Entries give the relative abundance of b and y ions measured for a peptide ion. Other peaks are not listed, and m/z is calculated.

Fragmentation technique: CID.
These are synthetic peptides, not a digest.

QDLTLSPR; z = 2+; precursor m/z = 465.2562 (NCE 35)
1) 175.119; 0.021 "y1"
2) 244.093; 0.091 "b2"
3) 272.172; 0.304 "y2"
4) 287.171; 0.033 "y5^2"
5) 343.713; 0.031 "y6^2"
6) 357.177; 0.111 "b3"
7) 359.204; 1.000 "y3"
8) 401.227; 0.003 "y7^2"
9) 458.225; 0.074 "b4"
10) 472.288; 0.363 "y4"
11) 571.309; 0.050 "b5"
12) 573.336; 0.288 "y5"
13) 658.341; 0.018 "b6"
14) 686.420; 0.170 "y6"
15) 755.393; 0.006 "b7"
16) 801.446; 0.028 "y7"

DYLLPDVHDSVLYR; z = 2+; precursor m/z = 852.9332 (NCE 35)
1) 279.098; 0.102 "b2"
2) 338.182; 0.008 "y2"
3) 392.182; 0.214 "b3"
4) 445.230; 0.012 "y7^2"
5) 451.266; 0.015 "y3"
6) 477.240; 0.010 "b8^2"
7) 494.764; 0.036 "y8^2"
8) 505.266; 0.059 "b4"
9) 550.335; 0.006 "y4"
10) 600.804; 0.378 "y10^2"
11) 602.318; 0.011 "b5"
12) 637.367; 0.069 "y5"
13) 657.346; 0.184 "y11^2"
14) 684.346; 0.002 "b12^2"
15) 713.888; 0.067 "y12^2"
16) 717.345; 0.005 "b6"
17) 752.394; 0.062 "y6"
18) 765.877; 0.001 "b13^2"
19) 795.420; 0.106 "y13^2"
20) 816.414; 0.024 "b7"
21) 889.453; 0.116 "y7"
22) 953.473; 0.021 "b8"
23) 988.521; 0.060 "y8"
24) 1068.500; 0.029 "b9"
25) 1103.548; 0.032 "y9"
26) 1155.532; 0.005 "b10"
27) 1200.601; 1.000 "y10"
28) 1254.600; 0.011 "b11"
29) 1313.685; 0.053 "y11"
30) 1367.684; 0.012 "b12"
31) 1426.769; 0.006 "y12"
32) 1530.747; 0.013 "b13"

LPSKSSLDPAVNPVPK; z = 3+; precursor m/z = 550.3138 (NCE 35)
1) 211.144; 0.044 "b2"
2) 244.166; 0.110 "y2"
3) 257.155; 0.001 "b5^2"
4) 277.668; 0.005 "y5^2"
5) 298.176; 0.017 "b3"
6) 300.671; 0.008 "b6^2"
7) 327.203; 0.030 "y6^2"
8) 343.234; 0.011 "y3"
9) 357.213; 0.011 "b7^2"
10) 411.248; 1.000 "y8^2"
11) 414.727; 0.496 "b8^2"
12) 426.271; 0.019 "b4"
13) 440.287; 0.093 "y4"
14) 463.253; 0.054 "b9^2"
15) 468.761; 0.098 "y9^2"
16) 498.772; 0.303 "b10^2"
17) 525.303; 0.033 "y10^2"
18) 554.330; 0.016 "y5"
19) 600.335; 0.032 "b6"
20) 605.327; 0.064 "b12^2"
21) 612.335; 0.008 "y12^2"
22) 653.398; 0.203 "y6"
23) 676.383; 0.097 "y13^2"
24) 703.388; 0.128 "b14^2"
25) 713.419; 0.062 "b7"
26) 719.899; 0.386 "y14^2"
27) 724.435; 0.098 "y7"
28) 768.425; 0.412 "y15^2"
29) 821.488; 0.309 "y8"
30) 828.446; 0.365 "b8"
31) 925.499; 0.018 "b9"
32) 936.515; 0.013 "y9"
33) 996.536; 0.017 "b10"
34) 1049.599; 0.001 "y10"
35) 1095.604; 0.009 "b11"
36) 1136.631; 0.001 "y11"
37) 1209.647; 0.003 "b12"
38) 1223.663; 0.002 "y12"

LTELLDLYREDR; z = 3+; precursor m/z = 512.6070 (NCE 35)
1) 175.119; 0.011 "y1"
2) 215.139; 0.150 "b2"
3) 288.148; 0.007 "y4^2"
4) 290.146; 0.013 "y2"
5) 344.182; 0.032 "b3"
6) 369.680; 0.017 "y5^2"
7) 419.188; 0.008 "y3"
8) 426.222; 0.074 "y6^2"
9) 457.266; 0.040 "b4"
10) 483.736; 0.126 "y7^2"
11) 540.278; 0.224 "y8^2"
12) 559.316; 0.005 "b9^2"
13) 570.350; 0.016 "b5"
14) 596.820; 0.299 "y9^2"
15) 623.838; 0.002 "b10^2"
16) 661.341; 1.000 "y10^2"
17) 681.351; 0.012 "b11^2"
18) 685.377; 0.011 "b6"
19) 711.865; 0.362 "y11^2"
20) 738.353; 0.001 "y5"
21) 798.461; 0.005 "b7"
22) 851.437; 0.001 "y6"
23) 961.524; 0.001 "b8"
24) 1117.625; 0.001 "b9"

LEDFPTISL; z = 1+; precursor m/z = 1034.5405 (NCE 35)
1) 332.218; 0.002 "y3"
2) 358.161; 0.012 "b3"
3) 433.266; 0.001 "y4"
4) 505.229; 0.035 "b4"
5) 530.318; 0.566 "y5"
6) 602.282; 0.020 "b5"
7) 677.387; 0.104 "y6"
8) 703.330; 0.102 "b6"
9) 792.414; 0.049 "y7"
10) 816.414; 1.000 "b7"
11) 903.446; 0.239 "b8"
12) 921.456; 0.017 "y8"